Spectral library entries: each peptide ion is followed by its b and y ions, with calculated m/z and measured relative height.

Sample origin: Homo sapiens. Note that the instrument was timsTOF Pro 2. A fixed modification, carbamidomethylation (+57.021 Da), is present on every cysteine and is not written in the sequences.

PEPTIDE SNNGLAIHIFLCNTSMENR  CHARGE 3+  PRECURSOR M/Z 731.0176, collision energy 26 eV
316.125 (61) "b(3)"
373.147 (50) "b(4)"
486.231 (53) "b(5)"
506.203 (62) "y(8)++"
549.245 (68) "y(4)"
590.827 (63) "b(11)++"
636.277 (100) "y(5)"
636.279 (78) "y(10)++"
670.352 (54) "b(7)"
670.843 (72) "b(12)++"
727.864 (81) "b(13)++"
737.325 (22) "y(6)"
761.350 (71) "y(12)++"
778.388 (71) "b(14)++"
817.893 (54) "y(13)++"
821.904 (64) "b(15)++"
851.368 (37) "y(7)"
853.411 (43) "y(14)++"
920.495 (29) "b(9)"
938.464 (76) "y(16)++"
995.485 (60) "y(17)++"
1011.398 (43) "y(8)"
1067.563 (58) "b(10)"
1124.482 (61) "y(9)"
1180.647 (8) "b(11)"
1271.551 (36) "y(10)"
1340.678 (5) "b(12)"

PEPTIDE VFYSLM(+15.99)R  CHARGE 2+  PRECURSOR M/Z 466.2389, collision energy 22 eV
247.144 (30) "b(2)"
410.207 (59) "b(3)"
435.238 (28) "y(3)"
497.239 (40) "b(4)"
522.270 (55) "y(4)"
685.334 (100) "y(5)"
832.402 (71) "y(6)"

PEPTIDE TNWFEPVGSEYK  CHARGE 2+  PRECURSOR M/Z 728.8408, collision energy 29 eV
216.098 (44) "b(2)"
310.176 (30) "y(2)"
402.177 (49) "b(3)"
549.246 (48) "b(4)"
583.272 (25) "y(5)"
678.288 (19) "b(5)"
779.393 (100) "y(7)"
874.409 (30) "b(7)"
908.436 (62) "y(8)"
1055.504 (46) "y(9)"
1241.584 (28) "y(10)"

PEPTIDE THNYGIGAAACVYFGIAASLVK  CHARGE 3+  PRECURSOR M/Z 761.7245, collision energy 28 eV
359.265 (80) "y(3)"
517.334 (67) "y(5)"
558.748 (100) "b(11)++"
588.372 (52) "y(6)"
608.282 (17) "b(12)++"
664.358 (90) "y(12)++"
689.814 (71) "b(13)++"
701.456 (62) "y(7)"
758.477 (69) "y(8)"
763.348 (69) "b(14)++"
791.859 (91) "b(15)++"
814.384 (87) "b(8)"
885.421 (36) "b(9)"
905.545 (31) "y(9)"
1068.609 (38) "y(10)"
1167.677 (40) "y(11)"
1215.557 (50) "b(12)"